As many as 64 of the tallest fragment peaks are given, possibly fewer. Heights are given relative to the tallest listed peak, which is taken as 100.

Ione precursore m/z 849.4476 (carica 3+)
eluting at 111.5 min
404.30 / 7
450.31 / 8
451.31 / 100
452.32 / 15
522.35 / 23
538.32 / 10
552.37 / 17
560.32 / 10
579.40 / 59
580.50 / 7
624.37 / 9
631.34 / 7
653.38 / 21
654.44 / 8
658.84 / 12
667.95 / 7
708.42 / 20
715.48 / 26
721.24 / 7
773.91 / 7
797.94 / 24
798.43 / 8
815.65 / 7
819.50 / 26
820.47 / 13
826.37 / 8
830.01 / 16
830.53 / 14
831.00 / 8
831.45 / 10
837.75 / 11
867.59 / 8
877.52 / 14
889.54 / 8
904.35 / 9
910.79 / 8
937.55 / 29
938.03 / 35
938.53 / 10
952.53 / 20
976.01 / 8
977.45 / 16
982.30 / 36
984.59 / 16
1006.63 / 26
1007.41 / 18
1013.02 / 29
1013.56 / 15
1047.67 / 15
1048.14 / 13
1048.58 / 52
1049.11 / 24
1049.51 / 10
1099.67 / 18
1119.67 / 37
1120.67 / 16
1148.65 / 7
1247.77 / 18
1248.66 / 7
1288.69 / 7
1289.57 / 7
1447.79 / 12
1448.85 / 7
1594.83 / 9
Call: (+304.21)-VLNN(+0.98)MEIGASLFDEEGAK(+304.21)
Match confidence: 80%
Alternatives: (+304.21)-VLN(+0.98)NMEIGASLFDEEGAK(+304.21), 15%
The fragments leave the site open.
Observed mass: 2545.321 Da
Ion assignments for the leading candidate:
404.30 / 7 b1
450.31 / 8 unknown
451.31 / 100 y1
452.32 / 15 y1 iso1
522.35 / 23 y2
538.32 / 10 unknown
552.37 / 17 unknown
560.32 / 10 b7²⁺
579.40 / 59 y3
580.50 / 7 y3 iso1
624.37 / 9 b9²⁺
631.34 / 7 b3
653.38 / 21 unknown
654.44 / 8 unknown
658.84 / 12 b10-H2O²⁺
667.95 / 7 b10²⁺
708.42 / 20 y4
715.48 / 26 b11-H2O²⁺
721.24 / 7 unknown
773.91 / 7 unknown
797.94 / 24 b12²⁺
798.43 / 8 unknown
815.65 / 7 unknown
819.50 / 26 y5-H2O
820.47 / 13 unknown
826.37 / 8 y13-H2O²⁺
830.01 / 16 unknown
830.53 / 14 unknown
831.00 / 8 unknown
831.45 / 10 unknown
837.75 / 11 unknown
867.59 / 8 unknown
877.52 / 14 b5
889.54 / 8 unknown
904.35 / 9 unknown
910.79 / 8 unknown
937.55 / 29 unknown
938.03 / 35 unknown
938.53 / 10 unknown
952.53 / 20 y6
976.01 / 8 unknown
977.45 / 16 unknown
982.30 / 36 unknown
984.59 / 16 b15²⁺
1006.63 / 26 b6 or y16-H2O²⁺
1007.41 / 18 unknown
1013.02 / 29 b16²⁺
1013.56 / 15 unknown
1047.67 / 15 unknown
1048.14 / 13 unknown
1048.58 / 52 b17²⁺
1049.11 / 24 unknown
1049.51 / 10 unknown
1099.67 / 18 y7
1119.67 / 37 b7
1120.67 / 16 b7 iso1
1148.65 / 7 a8
1247.77 / 18 b9
1248.66 / 7 b9 iso1
1288.69 / 7 unknown
1289.57 / 7 unknown
1447.79 / 12 b11
1448.85 / 7 b11 iso1
1594.83 / 9 b12

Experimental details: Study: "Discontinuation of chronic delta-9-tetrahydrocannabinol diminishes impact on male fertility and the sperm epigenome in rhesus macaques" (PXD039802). Sample species: Macaca mulatta. Recorded for this sample: run type: fraction series; material: seminal fluid; mixed conditions: pre-THC, moderate THC, heavy THC and post-discontinuation samples plus pooled reference. Protease: trypsin. Instrument for these spectra: Orbitrap Fusion. Low-resolution MS/MS; allow 0.5 m/z on fragment masses.